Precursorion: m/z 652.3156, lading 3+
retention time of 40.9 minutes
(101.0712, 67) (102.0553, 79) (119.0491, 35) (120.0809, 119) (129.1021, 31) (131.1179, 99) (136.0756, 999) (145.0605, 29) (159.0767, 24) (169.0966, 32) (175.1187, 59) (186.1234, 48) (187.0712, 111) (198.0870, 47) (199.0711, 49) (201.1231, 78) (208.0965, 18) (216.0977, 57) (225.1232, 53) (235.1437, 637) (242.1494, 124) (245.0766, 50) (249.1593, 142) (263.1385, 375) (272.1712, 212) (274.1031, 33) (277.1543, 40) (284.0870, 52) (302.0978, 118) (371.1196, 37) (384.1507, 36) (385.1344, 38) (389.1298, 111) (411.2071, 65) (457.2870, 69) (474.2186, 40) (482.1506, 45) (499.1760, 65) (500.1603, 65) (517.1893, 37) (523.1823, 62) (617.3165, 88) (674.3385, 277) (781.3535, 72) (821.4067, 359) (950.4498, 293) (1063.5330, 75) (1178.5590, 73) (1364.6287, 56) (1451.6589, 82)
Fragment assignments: 136.0756: Y immonium, 235.1437: a2, 263.1385: b2, 821.4067: y6, 950.4498: y7, 674.3385: y5, 272.1712: y2, 249.1593: internal-YI-CO, 242.1494: internal-IQ, 120.0809: F immonium, 302.0978: internal-GED, 187.0712: internal-GE, 389.1298: internal-SGED, 617.3165: y4, 1451.6589: y12, 102.0553: E immonium, 1063.5330: y8, 1178.5590: y9, 781.3535: y13-H2O(2+), 457.2870: y3, 101.0712: Q immonium, 411.2071: y6(2+), 175.1187: y1, 216.0977: internal-QS, 1364.6287: y11, 284.0870: internal-GED-H2O, 245.0766: internal-ED, 198.0870: internal-QS-H2O, 277.1543: internal-YI, 274.1031: internal-SGE, 145.0605: internal-SG, 159.0767: internal-GE-CO
Proposed peptides:
1) VYIQSGEDIEFGC[Carbamidomethyl]K[Carbamidomethyl]PR - 90%
Theoretical neutral mass: 1953.9255 Da | Precursor error: -0.3 ppm | Intensity explained: 85% | Cleavages seen: 12 of 15 | Protein match: Complement factor H-related 1 (Cfhr1, Q61406) | Neutral mass: 1953.925 Da | Residues the ladder does not order: V1-Y2, I3-Q4, G6-E7

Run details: Sample: Mus musculus. The sample: strain: CD1; material: plasma; extract: heparin-bound fraction; health: normal pancreas. Digestion was done with trypsin. Acquisition was done on Q Exactive.